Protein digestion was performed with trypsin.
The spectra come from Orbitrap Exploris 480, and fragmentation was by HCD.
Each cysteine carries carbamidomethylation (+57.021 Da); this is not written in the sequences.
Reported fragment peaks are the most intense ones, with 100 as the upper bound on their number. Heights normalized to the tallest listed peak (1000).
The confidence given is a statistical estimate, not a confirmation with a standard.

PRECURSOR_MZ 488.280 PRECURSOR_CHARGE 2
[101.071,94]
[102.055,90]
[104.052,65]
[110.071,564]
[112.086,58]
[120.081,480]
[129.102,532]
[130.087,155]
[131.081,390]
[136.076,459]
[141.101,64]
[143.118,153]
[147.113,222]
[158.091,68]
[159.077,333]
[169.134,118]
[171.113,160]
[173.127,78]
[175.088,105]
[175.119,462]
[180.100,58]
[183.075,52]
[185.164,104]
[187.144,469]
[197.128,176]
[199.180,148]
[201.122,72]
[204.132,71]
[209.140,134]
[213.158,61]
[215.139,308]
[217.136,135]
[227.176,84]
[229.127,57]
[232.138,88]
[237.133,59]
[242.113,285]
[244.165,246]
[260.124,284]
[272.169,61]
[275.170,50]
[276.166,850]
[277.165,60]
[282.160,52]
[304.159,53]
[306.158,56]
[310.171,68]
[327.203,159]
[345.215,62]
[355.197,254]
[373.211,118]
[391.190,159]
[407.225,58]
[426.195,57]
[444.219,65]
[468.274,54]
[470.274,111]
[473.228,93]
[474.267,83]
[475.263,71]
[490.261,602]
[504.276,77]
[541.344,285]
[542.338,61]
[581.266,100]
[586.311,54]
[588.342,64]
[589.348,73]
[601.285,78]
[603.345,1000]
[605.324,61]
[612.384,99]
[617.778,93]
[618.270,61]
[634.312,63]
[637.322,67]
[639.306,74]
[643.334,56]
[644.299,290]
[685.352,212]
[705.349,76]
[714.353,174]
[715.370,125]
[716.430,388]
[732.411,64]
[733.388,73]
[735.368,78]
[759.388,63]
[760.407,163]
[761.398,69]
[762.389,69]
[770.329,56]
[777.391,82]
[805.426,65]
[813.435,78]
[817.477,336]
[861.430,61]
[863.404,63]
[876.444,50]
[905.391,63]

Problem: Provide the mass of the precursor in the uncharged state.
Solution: 974.545 Da; that is (m/z − 1.00728) times 2.

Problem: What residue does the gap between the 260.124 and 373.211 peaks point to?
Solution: They sit 113.087 apart, and that matches leucine or isoleucine (L/I) (residue mass 113.084).

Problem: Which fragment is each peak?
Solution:
- y1 +R, 175.119
- y2 +T, 276.166
- y3 +D, 391.190
- y4 +V, 490.261
- y5 +I, 603.345
- y6 +L, 716.430
- y7 +T, 817.477
- b2 +SA, 159.077
- b3 +T, 260.124
- b4 +L, 373.211
- y1-NH3, 158.091
- b3-H2O, 242.113
- b4-H2O, 355.197
- a2, 131.081
- a4, 345.215
- imm R-NH3, 112.086

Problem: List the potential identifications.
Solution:
#1 SATLIVDTR (confidence 99%)

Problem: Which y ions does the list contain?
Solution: y1, y2, y3, y4, y5, y6 and y7.